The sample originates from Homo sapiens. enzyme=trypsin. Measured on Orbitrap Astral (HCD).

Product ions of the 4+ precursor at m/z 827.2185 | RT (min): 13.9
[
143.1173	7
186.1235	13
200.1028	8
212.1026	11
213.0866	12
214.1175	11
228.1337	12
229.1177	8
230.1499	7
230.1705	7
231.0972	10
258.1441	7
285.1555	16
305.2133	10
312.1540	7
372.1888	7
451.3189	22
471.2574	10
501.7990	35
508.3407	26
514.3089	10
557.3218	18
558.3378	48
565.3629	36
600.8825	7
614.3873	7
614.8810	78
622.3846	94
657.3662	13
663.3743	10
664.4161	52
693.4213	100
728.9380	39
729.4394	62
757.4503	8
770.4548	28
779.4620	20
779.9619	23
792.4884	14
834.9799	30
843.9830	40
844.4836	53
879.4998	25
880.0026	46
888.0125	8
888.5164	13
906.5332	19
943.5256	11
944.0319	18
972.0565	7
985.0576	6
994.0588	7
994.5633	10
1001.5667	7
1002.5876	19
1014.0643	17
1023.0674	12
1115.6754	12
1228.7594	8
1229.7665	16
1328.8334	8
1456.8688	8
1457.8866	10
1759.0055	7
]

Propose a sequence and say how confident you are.
1. (tmtpro)-RAELVEIIVETEAQTGVSGINVAGGGK(tmtpro) (confidence 0.99)

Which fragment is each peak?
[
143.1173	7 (?)
186.1235	13 (NV-CO internal)
200.1028	8 (AQ internal)
212.1026	11 (?)
213.0866	12 (ET-H2O internal)
214.1175	11 (NV internal)
228.1337	12 (IN internal)
229.1177	8 (VE internal)
230.1499	7 (?)
230.1705	7 (?)
231.0972	10 (ET internal)
258.1441	7 (TGV internal)
285.1555	16 (GIN internal)
305.2133	10 (tag ion)
312.1540	7 (?)
372.1888	7 (SGIN internal)
451.3189	22 (y1)
471.2574	10 (?)
501.7990	35 (b6 2+)
508.3407	26 (y2)
514.3089	10 (?)
557.3218	18 (?)
558.3378	48 (b7 2+)
565.3629	36 (y3)
600.8825	7 (?)
614.3873	7 (?)
614.8810	78 (b8 2+)
622.3846	94 (y4)
657.3662	13 (?)
663.3743	10 (?)
664.4161	52 (b9 2+)
693.4213	100 (y5)
728.9380	39 (b10 2+)
729.4394	62 (b10 2+ isotope)
757.4503	8 (b4-NH3)
770.4548	28 (b11-H2O 2+)
779.4620	20 (b11 2+)
779.9619	23 (b11 2+ isotope)
792.4884	14 (y6)
834.9799	30 (b12-H2O 2+)
843.9830	40 (b12 2+)
844.4836	53 (b12 2+ isotope)
879.4998	25 (b13 2+)
880.0026	46 (b13 2+ isotope)
888.0125	8 (?)
888.5164	13 (?)
906.5332	19 (y7)
943.5256	11 (b14 2+)
944.0319	18 (b14 2+ isotope)
972.0565	7 (?)
985.0576	6 (b15-H2O 2+)
994.0588	7 (b15 2+)
994.5633	10 (b15 2+ isotope)
1001.5667	7 (?)
1002.5876	19 (b6)
1014.0643	17 (?)
1023.0674	12 (?)
1115.6754	12 (b7)
1228.7594	8 (b8)
1229.7665	16 (?)
1328.8334	8 (?)
1456.8688	8 (b10)
1457.8866	10 (?)
1759.0055	7 (?)
]

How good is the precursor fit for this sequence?
A theoretical m/z of 827.2195 puts the error at -1.2 ppm.

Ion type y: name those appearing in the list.
y1, y2, y3, y4, y5, y6 and y7.